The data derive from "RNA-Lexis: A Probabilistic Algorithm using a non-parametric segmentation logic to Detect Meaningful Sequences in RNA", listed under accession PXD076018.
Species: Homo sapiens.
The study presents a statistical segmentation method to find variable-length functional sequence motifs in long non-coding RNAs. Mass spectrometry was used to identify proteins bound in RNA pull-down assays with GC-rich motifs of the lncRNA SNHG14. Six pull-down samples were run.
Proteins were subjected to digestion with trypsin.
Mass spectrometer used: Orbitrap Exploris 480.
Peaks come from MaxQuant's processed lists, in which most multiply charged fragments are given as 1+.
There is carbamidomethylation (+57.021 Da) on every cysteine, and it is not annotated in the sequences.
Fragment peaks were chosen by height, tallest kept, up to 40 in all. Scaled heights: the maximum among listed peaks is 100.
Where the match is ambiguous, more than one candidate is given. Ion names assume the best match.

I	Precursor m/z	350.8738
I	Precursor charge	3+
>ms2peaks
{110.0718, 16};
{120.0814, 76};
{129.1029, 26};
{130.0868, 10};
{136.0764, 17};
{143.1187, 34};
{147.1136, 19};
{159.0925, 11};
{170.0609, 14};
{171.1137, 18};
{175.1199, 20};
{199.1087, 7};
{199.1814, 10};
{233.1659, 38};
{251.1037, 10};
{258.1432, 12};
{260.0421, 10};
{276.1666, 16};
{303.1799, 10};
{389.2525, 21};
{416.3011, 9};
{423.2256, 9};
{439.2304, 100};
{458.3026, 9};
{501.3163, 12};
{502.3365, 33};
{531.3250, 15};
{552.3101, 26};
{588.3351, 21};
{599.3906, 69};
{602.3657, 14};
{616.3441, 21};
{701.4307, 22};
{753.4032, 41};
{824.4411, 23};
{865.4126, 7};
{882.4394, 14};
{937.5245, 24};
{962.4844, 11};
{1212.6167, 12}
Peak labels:
175.12  y1+
501.32  y5+
616.34  y6+
753.40  y7+
824.44  y8+
937.52  y9+
199.18  a2+
110.07  imm(H)
Rank 1: ILAHN(+0.98)GLVGR
Confidence: near certain
Mods: deamidation on N5 | Precursor mass error: +1.3 ppm | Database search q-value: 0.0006 | From protein: Insulin-like growth factor 2 mRNA-binding protein 2 (IGF2BP2, Q9Y6M1) | Residues: 279-288 | Taxon: Homo sapiens | Stretches of unproven order: G6-G9